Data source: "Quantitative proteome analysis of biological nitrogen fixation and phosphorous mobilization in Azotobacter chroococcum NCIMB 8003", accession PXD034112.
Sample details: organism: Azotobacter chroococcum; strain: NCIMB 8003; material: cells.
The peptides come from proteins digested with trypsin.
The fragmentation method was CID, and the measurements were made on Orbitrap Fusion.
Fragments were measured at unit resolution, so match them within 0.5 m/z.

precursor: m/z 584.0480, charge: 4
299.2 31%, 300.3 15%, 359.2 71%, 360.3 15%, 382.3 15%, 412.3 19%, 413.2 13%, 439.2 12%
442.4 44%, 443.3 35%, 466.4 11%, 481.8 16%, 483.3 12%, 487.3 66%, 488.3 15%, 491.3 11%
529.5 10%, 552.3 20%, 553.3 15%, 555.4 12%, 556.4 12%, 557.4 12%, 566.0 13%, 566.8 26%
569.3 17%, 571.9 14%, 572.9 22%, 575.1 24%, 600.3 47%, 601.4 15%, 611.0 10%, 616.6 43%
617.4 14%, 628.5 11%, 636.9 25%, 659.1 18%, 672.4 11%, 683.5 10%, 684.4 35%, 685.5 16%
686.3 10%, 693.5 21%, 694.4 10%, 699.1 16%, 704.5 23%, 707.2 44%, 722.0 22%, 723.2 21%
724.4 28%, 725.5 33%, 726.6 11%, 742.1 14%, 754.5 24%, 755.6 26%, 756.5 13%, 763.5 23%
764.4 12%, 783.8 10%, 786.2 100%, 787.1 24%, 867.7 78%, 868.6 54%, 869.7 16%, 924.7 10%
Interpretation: MREHEIDM[+15.9949]LTLGQYLQPSR
Est. probability: 0.55
Also possible: M[+15.9949]REHEIDMLTLGQYLQPSR (0.40)
These differ only in where the modification sits.
Ions assigned, assuming the first: {"786.2": "b13²⁺", "867.7": "b14²⁺", "359.2": "y3", "487.3": "y4", "600.3": "y5", "616.6": "b15³⁺", "684.4": "b11-H2O²⁺", "636.9": "b10²⁺", "763.5": "y6", "722.0": "b12²⁺", "693.5": "b11²⁺", "360.3": "y3 iso1", "488.3": "y4 iso1", "601.4": "y5 iso1", "764.4": "y6 iso1"}